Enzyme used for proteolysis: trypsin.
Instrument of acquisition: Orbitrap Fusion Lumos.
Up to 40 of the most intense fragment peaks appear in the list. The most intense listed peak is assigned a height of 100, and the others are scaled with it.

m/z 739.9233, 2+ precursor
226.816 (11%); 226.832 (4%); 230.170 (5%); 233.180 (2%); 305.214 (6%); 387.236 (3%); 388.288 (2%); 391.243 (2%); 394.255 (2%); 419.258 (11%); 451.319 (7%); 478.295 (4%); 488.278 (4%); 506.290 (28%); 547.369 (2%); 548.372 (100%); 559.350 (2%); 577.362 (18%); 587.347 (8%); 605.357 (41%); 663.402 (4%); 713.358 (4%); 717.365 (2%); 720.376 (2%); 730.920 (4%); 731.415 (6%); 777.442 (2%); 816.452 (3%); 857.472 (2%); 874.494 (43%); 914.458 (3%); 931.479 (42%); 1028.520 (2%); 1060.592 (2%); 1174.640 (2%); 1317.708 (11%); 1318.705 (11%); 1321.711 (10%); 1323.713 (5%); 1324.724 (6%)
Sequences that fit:
#1 (+304.21)-NSVPNDPK(+304.21), probability 99%
Modifications: a TMTpro tag on the N-terminus and a TMTpro tag on K8 | Formula: C52[13C]14H109N13[15N]4O20 | Monoisotopic mass: 1477.8386 Da | Share of listed intensity explained: 79% | Precursor neutral mass: 1477.832 Da | Order not shown by the fragments: none
Peak annotations:
451.319,y1+ +K(+304.21)
548.372,y2+ +P
663.402,y3+ +D
777.442,y4+ +N
874.494,y5+ +P
1060.592,y7+ +SV
419.258,b1+ +(+304.21)-N
506.290,b2+ +S
605.357,b3+ +V
816.452,b5+ +PN
931.479,b6+ +D
857.472,y5-NH3+
488.278,b2-H2O+
587.347,b3-H2O+
914.458,b6-NH3+
478.295,a2+
577.362,a3+
730.920,p-H2O++
731.415,p-NH3++
305.214,whole tag